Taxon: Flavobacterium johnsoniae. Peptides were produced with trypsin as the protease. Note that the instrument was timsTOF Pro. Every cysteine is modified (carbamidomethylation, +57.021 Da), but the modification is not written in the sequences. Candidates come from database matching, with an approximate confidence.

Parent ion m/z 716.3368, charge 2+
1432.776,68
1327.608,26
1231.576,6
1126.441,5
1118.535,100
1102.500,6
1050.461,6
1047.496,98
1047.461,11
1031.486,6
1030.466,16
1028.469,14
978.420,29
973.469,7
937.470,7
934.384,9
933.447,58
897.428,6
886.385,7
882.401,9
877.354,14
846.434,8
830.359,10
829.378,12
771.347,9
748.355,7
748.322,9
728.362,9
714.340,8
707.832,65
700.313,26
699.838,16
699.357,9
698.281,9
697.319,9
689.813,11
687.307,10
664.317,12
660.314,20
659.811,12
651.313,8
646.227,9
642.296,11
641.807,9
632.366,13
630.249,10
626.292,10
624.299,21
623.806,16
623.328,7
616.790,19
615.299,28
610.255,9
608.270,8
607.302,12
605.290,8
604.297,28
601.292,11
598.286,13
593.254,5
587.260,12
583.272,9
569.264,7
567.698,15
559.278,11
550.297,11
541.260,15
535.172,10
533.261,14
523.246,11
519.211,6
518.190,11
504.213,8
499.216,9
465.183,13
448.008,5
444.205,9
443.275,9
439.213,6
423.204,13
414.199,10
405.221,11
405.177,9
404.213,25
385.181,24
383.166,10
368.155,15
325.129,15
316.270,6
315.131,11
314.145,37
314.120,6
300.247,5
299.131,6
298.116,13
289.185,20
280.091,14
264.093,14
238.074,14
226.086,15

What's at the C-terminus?
K (lysine).

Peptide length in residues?
14 amino acid residues.

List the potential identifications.
NAQANSEIAEN[Deamidated]AAK
Confidence: secure

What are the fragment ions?
289.185: y3 +AAK, 404.213: y4 +N[Deamidated], 533.261: y5 +E, 604.297: y6 +A, 846.434: y8 +EI, 933.447: y9 +S, 1047.496: y10 +N, 1118.535: y11 +A, 623.806: y12(2+) +Q, 314.145: b3 +NAQ, 385.181: b4 +A, 1028.469: b10, 587.260: y6-17, 699.357: y7-18, 829.378: y8-17, 1030.466: y10-17, 368.155: b4-17, 698.281: b7-17, 882.401: b9-17, 707.832: prec-17(2+)

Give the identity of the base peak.
You are looking at y11 at m/z 1118.535, which corresponds to the last 11 residues (ANSEIAENAAK), charge 1+.

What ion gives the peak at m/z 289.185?
The m/z 289.185 peak is y3, meaning the last 3 residues (AAK), charge 1+.

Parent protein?
GldL (gldL, Q5EGM4), residues 172 to 185.